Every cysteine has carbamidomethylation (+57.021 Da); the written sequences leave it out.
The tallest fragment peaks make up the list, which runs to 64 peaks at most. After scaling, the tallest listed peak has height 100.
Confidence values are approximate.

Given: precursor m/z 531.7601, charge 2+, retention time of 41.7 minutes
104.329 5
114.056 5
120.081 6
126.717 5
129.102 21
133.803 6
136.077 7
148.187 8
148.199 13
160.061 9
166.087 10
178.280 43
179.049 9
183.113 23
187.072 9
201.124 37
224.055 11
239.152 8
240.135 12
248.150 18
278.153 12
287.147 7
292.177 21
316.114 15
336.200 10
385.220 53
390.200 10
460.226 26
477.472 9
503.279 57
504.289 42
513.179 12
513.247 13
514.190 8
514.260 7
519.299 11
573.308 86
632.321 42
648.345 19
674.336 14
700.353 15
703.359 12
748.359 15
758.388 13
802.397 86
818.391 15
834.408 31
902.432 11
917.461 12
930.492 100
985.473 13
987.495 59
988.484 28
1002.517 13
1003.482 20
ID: EVADELQKM
Assignment confidence: 99%
Chemical formula: C44H75N11O17S
Calculated mass: 1061.5063 Da
Matched intensity: 44%
Bond coverage: 7 of 8
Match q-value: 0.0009
From protein: ADP-ribosylation factor 4 (ARF4, P18085)
Species: Homo sapiens
Measured neutral mass: 1061.506 Da
Peak assignments:
104.329 5 ?
114.056 5 ?
120.081 6 ?
126.717 5 ?
129.102 21 ?
133.803 6 ?
136.077 7 ?
148.187 8 ?
148.199 13 ?
160.061 9 ?
166.087 10 ?
178.280 43 ?
179.049 9 ?
183.113 23 ?
187.072 9 ?
201.124 37 a(2)+
224.055 11 ?
239.152 8 ?
240.135 12 ?
248.150 18 ?
278.153 12 y(2)+
287.147 7 ?
292.177 21 ?
316.114 15 ADE internal
336.200 10 ?
385.220 53 ?
390.200 10 z(3)+
460.226 26 ?
477.472 9 ?
503.279 57 z(4)+
504.289 42 z(4)+H+
513.179 12 ?
513.247 13 ?
514.190 8 ?
514.260 7 ?
519.299 11 y(4)+
573.308 86 ?
632.321 42 z(5)+
648.345 19 y(5)+
674.336 14 c(6)+
700.353 15 ?
703.359 12 ?
748.359 15 z(6)+H+
758.388 13 ?
802.397 86 c(7)+
818.391 15 z(7)+
834.408 31 y(7)+
902.432 11 ?
917.461 12 z(8)+
930.492 100 c(8)+
985.473 13 ?
987.495 59 ?
988.484 28 ?
1002.517 13 ?
1003.482 20 ?

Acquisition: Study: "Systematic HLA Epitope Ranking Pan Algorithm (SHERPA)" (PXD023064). This sample is of Homo sapiens origin. Enzyme: none (no digestion step). The instrument was Orbitrap Fusion Lumos, and the fragmentation method was EThcD.